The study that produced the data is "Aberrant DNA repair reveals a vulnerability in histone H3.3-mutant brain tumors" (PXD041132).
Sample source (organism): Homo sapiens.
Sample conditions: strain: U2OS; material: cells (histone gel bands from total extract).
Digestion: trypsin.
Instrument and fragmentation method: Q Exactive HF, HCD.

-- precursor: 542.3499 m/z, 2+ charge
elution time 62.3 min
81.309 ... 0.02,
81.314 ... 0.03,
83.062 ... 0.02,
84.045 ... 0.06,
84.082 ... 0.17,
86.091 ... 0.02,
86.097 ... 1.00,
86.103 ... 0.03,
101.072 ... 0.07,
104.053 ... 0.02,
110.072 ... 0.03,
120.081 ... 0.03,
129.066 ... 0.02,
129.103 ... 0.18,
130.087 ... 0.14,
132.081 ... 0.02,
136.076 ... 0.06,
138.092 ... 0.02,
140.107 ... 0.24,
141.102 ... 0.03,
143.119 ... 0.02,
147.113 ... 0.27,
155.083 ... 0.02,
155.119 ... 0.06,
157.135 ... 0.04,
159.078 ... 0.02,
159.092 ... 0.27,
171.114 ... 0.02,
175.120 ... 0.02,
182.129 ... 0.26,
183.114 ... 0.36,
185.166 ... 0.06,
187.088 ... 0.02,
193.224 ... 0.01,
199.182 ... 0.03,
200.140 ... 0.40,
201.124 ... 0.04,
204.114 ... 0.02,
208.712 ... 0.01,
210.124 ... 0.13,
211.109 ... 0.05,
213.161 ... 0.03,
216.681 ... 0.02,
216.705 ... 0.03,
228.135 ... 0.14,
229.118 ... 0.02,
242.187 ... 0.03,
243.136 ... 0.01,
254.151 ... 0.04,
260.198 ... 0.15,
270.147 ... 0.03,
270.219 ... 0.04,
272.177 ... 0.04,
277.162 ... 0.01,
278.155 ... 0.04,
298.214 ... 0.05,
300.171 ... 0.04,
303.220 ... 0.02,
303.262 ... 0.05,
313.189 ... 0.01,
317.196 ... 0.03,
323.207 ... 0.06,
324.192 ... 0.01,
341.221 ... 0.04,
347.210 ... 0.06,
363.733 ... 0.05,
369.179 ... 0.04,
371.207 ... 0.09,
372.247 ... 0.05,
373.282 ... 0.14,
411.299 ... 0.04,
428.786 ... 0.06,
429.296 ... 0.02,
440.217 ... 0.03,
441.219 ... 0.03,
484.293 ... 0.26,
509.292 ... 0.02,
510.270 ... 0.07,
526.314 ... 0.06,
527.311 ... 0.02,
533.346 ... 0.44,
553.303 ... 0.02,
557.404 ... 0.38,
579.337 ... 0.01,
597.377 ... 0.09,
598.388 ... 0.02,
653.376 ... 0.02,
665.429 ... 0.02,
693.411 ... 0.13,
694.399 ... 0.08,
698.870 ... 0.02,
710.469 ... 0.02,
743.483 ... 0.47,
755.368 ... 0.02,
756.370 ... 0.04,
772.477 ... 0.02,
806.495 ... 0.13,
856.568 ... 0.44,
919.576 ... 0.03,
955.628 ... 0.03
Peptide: QVLWK(+56.03)LLK - probable, 90%
Theoretical neutral mass: 1082.6852 Da
Error: +0.0 ppm
Explained intensity: 74%
Cleavages seen: 7 of 7
Precursor neutral mass: 1082.685 Da
What each peak is: 84.045: imm. Q-NH3 | 84.082: imm. K-NH3 | 86.097: imm. L/I | 101.072: a1 | 129.103: y1-H2O | 130.087: y1-NH3 | 147.113: y1 | 159.092: imm. W | 185.166: int(VL-CO) | 200.140: a2 | 210.124: b2-H2O | 211.109: b2-NH3 | 213.161: int(VL) | 228.135: b2 | 242.187: y2-H2O | 260.198: y2 | 270.219: int(K(+56.03)L-CO) | 272.177: int(LW-CO) | 298.214: int(K(+56.03)L) | 300.171: int(LW) | 323.207: b3-H2O | 324.192: b3-NH3 | 341.221: b3 | 347.210: b5-H2O++ | 363.733: y5-NH3++ | 371.207: int(WK(+56.03)) | 372.247: y5++ | 373.282: y3 | 411.299: int(K(+56.03)LL) | 428.786: y6++ | 484.293: int(LWK(+56.03)) | 509.292: b4-H2O | 510.270: b4-NH3 | 533.346: p-H2O++ | 557.404: y4 | 597.377: int(LWK(+56.03)L) | 693.411: b5-H2O | 694.399: b5-NH3 | 743.483: y5 | 806.495: b6-H2O | 856.568: y6 | 919.576: b7-H2O | 955.628: y7